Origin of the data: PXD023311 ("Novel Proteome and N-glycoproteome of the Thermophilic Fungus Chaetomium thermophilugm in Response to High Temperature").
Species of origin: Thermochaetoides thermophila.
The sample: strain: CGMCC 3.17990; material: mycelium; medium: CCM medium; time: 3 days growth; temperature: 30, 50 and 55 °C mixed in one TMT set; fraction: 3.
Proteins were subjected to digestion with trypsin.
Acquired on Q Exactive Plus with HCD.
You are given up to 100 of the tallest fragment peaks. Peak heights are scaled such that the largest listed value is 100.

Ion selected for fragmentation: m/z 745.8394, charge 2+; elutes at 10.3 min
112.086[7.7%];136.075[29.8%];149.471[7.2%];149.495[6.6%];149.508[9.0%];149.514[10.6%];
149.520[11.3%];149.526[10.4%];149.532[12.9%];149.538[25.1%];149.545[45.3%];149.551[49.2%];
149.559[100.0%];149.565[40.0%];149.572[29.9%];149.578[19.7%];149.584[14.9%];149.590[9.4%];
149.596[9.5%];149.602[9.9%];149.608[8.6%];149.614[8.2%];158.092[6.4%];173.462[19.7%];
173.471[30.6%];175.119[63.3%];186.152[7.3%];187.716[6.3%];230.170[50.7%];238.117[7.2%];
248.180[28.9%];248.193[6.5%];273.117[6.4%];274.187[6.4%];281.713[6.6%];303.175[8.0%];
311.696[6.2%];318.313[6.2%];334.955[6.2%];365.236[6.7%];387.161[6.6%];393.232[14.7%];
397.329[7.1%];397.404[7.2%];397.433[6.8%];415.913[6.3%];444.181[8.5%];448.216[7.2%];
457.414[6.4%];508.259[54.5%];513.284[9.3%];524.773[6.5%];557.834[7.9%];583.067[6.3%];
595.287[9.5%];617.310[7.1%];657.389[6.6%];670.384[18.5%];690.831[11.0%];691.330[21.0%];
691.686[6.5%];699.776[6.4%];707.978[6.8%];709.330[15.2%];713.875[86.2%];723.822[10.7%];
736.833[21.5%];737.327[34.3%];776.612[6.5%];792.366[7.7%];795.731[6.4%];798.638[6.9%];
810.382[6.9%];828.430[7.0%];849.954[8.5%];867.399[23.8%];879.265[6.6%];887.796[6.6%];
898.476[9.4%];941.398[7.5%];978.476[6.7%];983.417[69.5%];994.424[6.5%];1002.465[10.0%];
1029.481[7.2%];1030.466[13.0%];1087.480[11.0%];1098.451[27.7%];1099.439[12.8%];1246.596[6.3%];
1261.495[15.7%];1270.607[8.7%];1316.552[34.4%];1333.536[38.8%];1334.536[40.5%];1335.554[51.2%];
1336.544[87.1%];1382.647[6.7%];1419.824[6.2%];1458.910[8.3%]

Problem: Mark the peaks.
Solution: 112.086: Imm-R-NH3, 136.075: Imm-Y, 158.092: y1-NH3, 175.119: y1, 230.170: cleaved tag, 273.117: y2-NH3, 365.236: a1, 387.161: y3-NH3, 393.232: b1, 444.181: y4-NH3, 508.259: b2, 595.287: b3, 691.330: b4-H2O, 709.330: b4, 736.833: precursor-H2O(2+), 737.327: precursor-NH3(2+), 792.366: b5-H2O, 810.382: b5, 867.399: b6, 983.417: y9, 1002.465: a7, 1030.466: b7, 1087.480: b8, 1098.451: y10, 1316.552: b10

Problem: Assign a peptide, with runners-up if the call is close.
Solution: [TMT6plex]-YDSNTGYGNDR
Match probability: 99%
Alternative assignments: none close

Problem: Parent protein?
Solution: RNA binding protein (CTHT_0014120, G0S1M4, Chaetomium thermophilum), residues 106 to 116.